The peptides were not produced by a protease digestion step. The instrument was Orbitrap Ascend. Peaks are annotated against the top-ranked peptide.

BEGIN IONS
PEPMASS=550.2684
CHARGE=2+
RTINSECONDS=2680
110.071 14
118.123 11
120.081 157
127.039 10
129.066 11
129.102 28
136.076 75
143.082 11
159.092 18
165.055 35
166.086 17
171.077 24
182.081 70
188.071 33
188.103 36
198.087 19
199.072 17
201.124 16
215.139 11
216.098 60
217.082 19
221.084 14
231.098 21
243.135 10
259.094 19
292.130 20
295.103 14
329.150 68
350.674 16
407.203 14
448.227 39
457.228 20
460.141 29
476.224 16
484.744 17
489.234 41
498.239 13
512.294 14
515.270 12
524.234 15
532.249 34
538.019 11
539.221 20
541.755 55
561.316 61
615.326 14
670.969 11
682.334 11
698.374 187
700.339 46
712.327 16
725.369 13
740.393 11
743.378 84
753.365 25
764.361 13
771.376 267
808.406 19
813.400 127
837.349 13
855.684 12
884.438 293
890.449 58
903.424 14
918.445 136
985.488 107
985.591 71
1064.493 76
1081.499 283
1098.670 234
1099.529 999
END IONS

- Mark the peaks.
  292.130 [y2], 448.227 [y3], 561.316 [y4], 698.374 [y5], 813.400 [y6], 407.203 [y6^2+], 884.438 [y7], 985.488 [y8], 216.098 [b2], 539.221 [b5], 808.406 [b7], 198.087 [b2-18], 199.072 [b2-17], 188.103 [a2], 541.755 [precursor-17^2+], 1099.529 [precursor], 110.071 [imm(H)], 159.092 [imm(W)]

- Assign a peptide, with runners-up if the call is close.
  {"NTADHLRSW": "firm, 99%"}

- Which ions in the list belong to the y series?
  y2, y3, y4, y5, y6, y7 and y8.

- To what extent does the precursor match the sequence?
  The calculated m/z is 550.2676, so the error is +1.4 ppm.

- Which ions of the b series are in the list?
  b2, b5 and b7.